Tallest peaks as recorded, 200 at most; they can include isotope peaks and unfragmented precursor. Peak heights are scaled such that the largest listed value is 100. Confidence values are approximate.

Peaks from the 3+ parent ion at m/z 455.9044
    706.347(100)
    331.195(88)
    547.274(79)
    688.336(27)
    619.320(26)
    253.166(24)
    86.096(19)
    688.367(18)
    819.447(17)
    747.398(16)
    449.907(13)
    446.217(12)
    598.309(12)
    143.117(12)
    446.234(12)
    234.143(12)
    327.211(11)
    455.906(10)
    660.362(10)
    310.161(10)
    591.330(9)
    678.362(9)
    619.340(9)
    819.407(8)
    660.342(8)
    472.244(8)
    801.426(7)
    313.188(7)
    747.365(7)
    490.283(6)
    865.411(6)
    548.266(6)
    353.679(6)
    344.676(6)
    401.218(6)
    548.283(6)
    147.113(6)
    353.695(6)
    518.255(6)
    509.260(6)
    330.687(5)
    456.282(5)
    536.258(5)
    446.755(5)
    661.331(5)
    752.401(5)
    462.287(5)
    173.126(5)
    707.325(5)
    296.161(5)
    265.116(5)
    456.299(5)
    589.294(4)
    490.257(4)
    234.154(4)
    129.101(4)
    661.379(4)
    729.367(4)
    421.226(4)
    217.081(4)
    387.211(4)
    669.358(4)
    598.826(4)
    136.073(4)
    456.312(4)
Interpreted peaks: 147.113 -> y1+ +K, 547.274 -> y4+ +ERD, 660.362 -> y5+ +L, 330.687 -> y5++, 747.398 -> y6+ +S, 518.255 -> b4+, 619.320 -> b5+ +T, 310.161 -> b5++, 706.347 -> b6+ +S, 353.679 -> b6++, 129.101 -> y1-H2O+, 401.218 -> y3-NH3+, 688.336 -> b6-H2O+, 344.676 -> b6-H2O++, 801.426 -> b7-H2O+, 449.907 -> precursor-H2O+++, 455.906 -> precursor+++, 86.096 -> imm. L/I
Candidate: EKM(ox)LTSLERDK [95%]
Monoisotopic mass: 1364.6970 Da; Precursor error: -4.1 ppm; Share of listed intensity explained: 46%; Protein match: Sperm-associated antigen 16 protein (SPAG16, Q8N0X2); Residues: 240-250; Measured neutral mass: 1364.691 Da

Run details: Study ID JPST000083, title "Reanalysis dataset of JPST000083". The sample derives from Homo sapiens. Experimental condition: strain: 414C2 induced pluripotent stem cell line; material: cells. The proteins had been digested by trypsin. MS instrument: TripleTOF 5600.